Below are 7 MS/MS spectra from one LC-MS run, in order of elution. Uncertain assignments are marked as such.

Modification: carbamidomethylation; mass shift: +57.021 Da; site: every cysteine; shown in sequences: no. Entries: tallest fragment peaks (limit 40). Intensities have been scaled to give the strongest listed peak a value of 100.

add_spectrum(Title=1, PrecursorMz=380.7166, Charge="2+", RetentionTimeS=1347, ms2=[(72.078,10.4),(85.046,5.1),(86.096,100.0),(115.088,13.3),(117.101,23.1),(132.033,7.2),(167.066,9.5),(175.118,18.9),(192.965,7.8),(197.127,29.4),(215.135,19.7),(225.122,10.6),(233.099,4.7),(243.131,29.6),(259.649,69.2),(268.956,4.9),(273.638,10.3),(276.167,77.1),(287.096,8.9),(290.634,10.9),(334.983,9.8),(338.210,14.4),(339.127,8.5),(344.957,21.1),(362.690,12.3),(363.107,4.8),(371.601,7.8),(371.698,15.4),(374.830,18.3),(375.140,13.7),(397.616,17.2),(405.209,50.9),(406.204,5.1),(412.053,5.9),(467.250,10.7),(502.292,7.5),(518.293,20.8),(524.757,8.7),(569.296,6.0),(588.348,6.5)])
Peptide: no confident match

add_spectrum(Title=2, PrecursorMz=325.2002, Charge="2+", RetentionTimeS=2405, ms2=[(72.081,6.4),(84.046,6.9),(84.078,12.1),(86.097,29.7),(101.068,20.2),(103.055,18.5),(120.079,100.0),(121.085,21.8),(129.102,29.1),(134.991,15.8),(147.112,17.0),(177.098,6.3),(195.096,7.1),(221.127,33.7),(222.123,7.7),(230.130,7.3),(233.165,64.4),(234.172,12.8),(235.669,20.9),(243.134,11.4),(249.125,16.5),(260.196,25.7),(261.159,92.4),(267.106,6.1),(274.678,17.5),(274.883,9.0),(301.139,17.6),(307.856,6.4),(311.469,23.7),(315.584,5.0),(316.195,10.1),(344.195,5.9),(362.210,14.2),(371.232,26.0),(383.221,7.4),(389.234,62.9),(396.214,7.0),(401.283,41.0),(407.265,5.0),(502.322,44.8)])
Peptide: no confident match

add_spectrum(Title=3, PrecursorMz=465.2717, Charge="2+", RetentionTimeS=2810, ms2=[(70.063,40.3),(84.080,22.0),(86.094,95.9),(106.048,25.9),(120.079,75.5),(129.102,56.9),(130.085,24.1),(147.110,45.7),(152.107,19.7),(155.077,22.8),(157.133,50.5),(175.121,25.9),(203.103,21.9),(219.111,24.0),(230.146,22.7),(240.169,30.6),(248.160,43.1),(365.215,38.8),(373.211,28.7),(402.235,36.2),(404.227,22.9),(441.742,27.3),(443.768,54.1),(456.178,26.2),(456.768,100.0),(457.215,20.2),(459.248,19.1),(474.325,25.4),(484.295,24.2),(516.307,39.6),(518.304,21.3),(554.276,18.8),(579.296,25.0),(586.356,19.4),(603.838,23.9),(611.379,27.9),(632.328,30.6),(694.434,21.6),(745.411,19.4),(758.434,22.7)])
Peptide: ALIDLTQR, very low
Annotated peaks: 175.121 is y1, 404.227 is y3, 632.328 is y5, 745.411 is y6, 373.211 is y6(2+), 157.133 is a2, 456.768 is precursor-17(2+), 86.094 is Imm-L/I

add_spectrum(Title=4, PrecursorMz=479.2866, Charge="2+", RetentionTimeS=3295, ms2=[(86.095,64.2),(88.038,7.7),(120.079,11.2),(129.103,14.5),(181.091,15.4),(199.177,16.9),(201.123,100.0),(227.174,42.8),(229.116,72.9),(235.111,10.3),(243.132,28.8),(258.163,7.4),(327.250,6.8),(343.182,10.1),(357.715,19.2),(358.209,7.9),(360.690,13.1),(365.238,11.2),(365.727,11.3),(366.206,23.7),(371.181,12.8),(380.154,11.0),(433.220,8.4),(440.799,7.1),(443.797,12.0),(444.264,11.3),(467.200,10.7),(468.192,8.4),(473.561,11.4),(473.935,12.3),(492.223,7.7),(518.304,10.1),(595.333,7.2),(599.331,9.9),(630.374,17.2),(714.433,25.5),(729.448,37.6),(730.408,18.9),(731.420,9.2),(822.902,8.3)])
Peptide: unknown

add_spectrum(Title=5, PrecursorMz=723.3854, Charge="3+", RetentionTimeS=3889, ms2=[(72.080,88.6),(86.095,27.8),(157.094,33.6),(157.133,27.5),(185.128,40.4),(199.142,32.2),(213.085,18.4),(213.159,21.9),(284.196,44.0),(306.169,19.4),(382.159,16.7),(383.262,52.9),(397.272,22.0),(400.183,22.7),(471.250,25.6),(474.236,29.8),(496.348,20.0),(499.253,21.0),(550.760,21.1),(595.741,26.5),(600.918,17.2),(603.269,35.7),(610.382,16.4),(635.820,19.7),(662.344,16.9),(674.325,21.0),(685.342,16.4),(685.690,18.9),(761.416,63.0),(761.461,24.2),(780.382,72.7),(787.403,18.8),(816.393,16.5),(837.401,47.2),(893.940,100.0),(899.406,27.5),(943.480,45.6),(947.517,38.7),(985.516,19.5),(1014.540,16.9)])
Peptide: no confident match

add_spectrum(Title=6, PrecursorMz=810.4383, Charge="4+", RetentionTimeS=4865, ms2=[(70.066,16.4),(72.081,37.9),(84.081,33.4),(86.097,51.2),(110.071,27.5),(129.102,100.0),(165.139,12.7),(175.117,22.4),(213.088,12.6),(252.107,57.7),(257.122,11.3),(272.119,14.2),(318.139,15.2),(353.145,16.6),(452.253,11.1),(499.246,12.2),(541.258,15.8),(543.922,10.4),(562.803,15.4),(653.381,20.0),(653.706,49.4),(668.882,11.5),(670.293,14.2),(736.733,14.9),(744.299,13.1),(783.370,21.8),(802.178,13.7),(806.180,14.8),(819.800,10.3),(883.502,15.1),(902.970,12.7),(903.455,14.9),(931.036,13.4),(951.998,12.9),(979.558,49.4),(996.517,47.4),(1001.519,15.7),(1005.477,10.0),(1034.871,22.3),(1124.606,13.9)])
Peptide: HNAAFELPDASKPPGTVAIVLKPGYVLYDR, low
Annotated peaks: 175.117 is y1, 931.036 is y17(2+), 979.558 is y18(2+), 653.381 is y18(3+), 252.107 is b2, 541.258 is b5, 670.293 is b6, 783.370 is b7, 806.180 is precursor-17(4+), 213.088 is int PD, 257.122 is int NAA, 452.253 is int PPGTV, 70.066 is Imm-P, 72.081 is Imm-V, 84.081 is Imm-K-17, 86.097 is Imm-L/I, 110.071 is Imm-H

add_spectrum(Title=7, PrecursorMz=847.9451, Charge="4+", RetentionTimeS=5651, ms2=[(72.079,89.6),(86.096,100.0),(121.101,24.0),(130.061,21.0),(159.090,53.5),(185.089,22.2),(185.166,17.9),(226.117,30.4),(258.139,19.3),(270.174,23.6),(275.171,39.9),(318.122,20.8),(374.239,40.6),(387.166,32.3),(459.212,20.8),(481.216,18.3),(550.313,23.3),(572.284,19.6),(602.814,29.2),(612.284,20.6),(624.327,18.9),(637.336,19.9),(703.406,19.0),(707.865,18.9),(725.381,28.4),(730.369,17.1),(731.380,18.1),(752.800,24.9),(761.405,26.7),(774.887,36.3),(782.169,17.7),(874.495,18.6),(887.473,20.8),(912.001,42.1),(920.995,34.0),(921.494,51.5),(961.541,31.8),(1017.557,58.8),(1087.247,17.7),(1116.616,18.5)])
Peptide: IDQAHPVGVTSVSWAPSMAPGALVGSGLTDLVQK, low
Annotated peaks: 275.171 is y2, 374.239 is y3, 703.406 is y6, 1017.557 is y10, 1116.616 is y11, 920.995 is y19(2+), 761.405 is b7, 602.814 is b12(2+), 774.887 is b15(2+), 550.313 is y11-17(2+), 912.001 is y19-18(2+), 637.336 is b13-18(2+), 730.369 is b14-18(2+), 226.117 is int APG, 387.166 is int APSM, 72.079 is Imm-V, 86.096 is Imm-L/I, 159.090 is Imm-W, 921.494 is y19(2+) isotope

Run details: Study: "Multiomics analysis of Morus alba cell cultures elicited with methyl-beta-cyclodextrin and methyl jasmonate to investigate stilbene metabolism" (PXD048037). The biological source of the sample is Morus alba. Lyophilized cells washed, phenol protein extraction, methanol/ammonium acetate precipitation, trypsin digestion, C18 cleanup; Agilent 1290 UHPLC with AdvanceBio Peptide mapping column, 3-40% ACN gradient, 6550 iFunnel Q-TOF, Auto MS/MS top 20, label-free. Digest: trypsin. The measurements used 6550 iFunnel Q-TOF LC/MS as the mass spectrometer and CID for fragmentation.